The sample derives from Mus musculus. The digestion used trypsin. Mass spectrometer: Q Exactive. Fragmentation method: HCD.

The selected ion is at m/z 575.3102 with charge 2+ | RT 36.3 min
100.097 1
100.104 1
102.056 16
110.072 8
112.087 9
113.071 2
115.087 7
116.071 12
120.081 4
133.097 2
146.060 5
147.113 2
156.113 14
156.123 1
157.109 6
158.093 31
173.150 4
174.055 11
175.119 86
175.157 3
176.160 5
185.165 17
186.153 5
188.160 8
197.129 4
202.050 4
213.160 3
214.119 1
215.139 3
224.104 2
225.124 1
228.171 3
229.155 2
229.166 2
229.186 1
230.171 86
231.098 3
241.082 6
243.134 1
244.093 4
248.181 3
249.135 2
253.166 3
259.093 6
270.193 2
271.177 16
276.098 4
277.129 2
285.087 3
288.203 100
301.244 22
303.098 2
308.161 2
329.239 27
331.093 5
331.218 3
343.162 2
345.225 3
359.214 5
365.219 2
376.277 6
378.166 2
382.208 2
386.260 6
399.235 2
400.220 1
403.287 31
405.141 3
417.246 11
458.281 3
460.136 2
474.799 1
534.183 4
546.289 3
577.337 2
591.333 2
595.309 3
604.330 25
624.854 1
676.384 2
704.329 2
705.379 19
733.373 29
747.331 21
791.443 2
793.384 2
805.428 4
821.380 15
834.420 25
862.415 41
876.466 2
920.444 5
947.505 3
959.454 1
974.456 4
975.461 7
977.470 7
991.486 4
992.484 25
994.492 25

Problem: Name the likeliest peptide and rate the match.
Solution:
1) (+229.16)-VGW(+31.99)EELR - 90%

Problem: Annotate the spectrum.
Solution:
y1	175.119
y2	288.203
y3	417.246
y4	546.289
y6	821.380
b1	329.239
b2	386.260
b3	604.330
b4	733.373
b5	862.415
y1-H2O	157.109
y1-NH3	158.093
y2-H2O	270.193
y2-NH3	271.177
y3-H2O	399.235
y3-NH3	400.220
y5-NH3	747.331
a1	301.244
a4	705.379
a5	834.420
int EL-CO	215.139
int EL-H2O	225.124
int EE-CO	231.098
int EE-H2O	241.082
int EL	243.134
int EE	259.093
int GW(+31.99)	276.098
int GW(+31.99)E	405.141
int GW(+31.99)EE	534.183
imm E	102.056
imm R-NH3	112.087
whole tag	230.171